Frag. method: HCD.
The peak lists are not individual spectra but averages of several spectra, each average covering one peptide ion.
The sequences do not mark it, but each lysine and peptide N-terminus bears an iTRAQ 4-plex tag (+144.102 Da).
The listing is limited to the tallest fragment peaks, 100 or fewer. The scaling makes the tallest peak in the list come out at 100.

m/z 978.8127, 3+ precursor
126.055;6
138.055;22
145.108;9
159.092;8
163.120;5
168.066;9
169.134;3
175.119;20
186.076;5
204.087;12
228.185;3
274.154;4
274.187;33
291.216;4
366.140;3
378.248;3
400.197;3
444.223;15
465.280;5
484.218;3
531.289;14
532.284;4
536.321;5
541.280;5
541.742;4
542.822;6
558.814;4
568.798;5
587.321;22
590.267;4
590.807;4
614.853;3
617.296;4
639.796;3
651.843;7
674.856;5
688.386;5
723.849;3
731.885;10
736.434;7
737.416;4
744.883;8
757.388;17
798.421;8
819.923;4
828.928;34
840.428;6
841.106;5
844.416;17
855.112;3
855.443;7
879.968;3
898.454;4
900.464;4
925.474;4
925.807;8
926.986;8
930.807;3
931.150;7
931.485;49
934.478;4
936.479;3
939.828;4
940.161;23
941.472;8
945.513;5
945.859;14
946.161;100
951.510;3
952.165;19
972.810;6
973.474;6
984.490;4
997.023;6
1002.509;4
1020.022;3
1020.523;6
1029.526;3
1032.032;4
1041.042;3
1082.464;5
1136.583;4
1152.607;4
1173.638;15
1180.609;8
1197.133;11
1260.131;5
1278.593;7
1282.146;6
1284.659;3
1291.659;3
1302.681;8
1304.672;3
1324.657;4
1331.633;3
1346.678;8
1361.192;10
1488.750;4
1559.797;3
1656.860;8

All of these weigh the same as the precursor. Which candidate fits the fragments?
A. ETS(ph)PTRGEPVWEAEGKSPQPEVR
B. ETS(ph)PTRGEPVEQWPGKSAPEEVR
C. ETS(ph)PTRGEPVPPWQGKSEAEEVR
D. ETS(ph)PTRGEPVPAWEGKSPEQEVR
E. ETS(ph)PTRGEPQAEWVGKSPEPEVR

D (ETS(ph)PTRGEPVPAWEGKSPEQEVR). Counting the matched b and y ions gives 14 for A, 15 for B, 16 for C, 25 for D and 9 for E.

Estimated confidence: highly likely, 90%
Other contenders: ET(ph)SPTRGEPVPAWEGKSPEQEVR: less likely, 5%
Marked peaks (first sequence):
ion	m/z
parent-H3PO4+++	946.161
y13++	828.928
y2+	274.187
y9++	587.321
y1+	175.119
y7+	844.416
y6+	757.388
b3-H3PO4+	444.223
y9+	1173.638
y4+	531.289
y20++	1197.133
tag ion	145.108
y13+	1656.860
y15++	926.986
b10-H3PO4+	1180.609
b6-H3PO4+	798.421
y10+	1302.681
y11++	744.883
immonium W	159.092
y10++	651.843
b10+	1278.593
b7-H3PO4+	855.443
b21-H3PO4++	1282.146
b16-H3PO4++	997.023
parent-H2O+++	972.810
y17++ iso1	1020.523
b4-H3PO4+	541.280
b8+	1082.464
b12-H3PO4++	674.856
b8++	541.742
b9++	590.267
y4+ iso1	532.284
b10-H3PO4++	590.807
y11+	1488.750
y8++	558.814
b8-H3PO4+	984.490
b1+	274.154
y13-H2O++	819.923
internal PAWE	484.218
b10++	639.796
y10-H2O+	1284.659
y12+	1559.797
b12++	723.849
y17++	1020.022